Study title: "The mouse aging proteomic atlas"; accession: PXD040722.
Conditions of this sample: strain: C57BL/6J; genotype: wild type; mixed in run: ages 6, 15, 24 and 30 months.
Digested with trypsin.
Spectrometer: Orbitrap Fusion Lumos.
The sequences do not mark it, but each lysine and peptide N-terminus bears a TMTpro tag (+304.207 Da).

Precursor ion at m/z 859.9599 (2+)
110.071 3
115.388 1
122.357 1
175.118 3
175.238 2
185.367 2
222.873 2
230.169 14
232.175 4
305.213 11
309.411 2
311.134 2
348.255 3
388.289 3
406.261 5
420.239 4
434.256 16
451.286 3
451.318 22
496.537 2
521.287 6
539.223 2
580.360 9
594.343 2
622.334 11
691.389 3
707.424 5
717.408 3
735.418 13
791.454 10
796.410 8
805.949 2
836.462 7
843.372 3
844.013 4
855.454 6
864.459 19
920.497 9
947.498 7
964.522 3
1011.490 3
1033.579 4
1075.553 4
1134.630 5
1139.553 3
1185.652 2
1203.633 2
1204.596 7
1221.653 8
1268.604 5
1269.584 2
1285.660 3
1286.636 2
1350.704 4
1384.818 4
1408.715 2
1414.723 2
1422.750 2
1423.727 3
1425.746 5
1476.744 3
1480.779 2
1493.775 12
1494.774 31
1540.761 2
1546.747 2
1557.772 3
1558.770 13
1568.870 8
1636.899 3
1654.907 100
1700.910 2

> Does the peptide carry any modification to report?
Modified: yes (oxidation on M6).

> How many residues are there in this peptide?
9 residues long.

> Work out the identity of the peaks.
tag ion at 305.21, a1 at 406.26, b1 at 434.26, y1 at 451.32, b2 at 521.29, y2 at 580.36, a3 at 594.34, b3 at 622.33, y3-NH3 at 691.39, a4 at 707.42, b4-H2O at 717.41, b4 at 735.42, y4-CH4SO at 791.45, a5 at 836.46, y4 at 855.45, b5 at 864.46, y5-CH4SO at 920.50, b6-CH4SO at 947.50, b6 at 1011.49, y6-CH4SO at 1033.58, b7-CH4SO at 1075.55, y7-CH4SO at 1134.63, b7 at 1139.55, b8-CH4SO at 1204.60, y8-CH4SO at 1221.65, b8 at 1268.60, y8 at 1285.66

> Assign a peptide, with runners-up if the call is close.
ESTLEM(ox)QEK 0.99

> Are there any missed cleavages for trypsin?
The peptide contains none.

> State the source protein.
Coiled-coil domain-containing protein 141 (Ccdc141, E9Q8Q6), residues 1341 to 1349.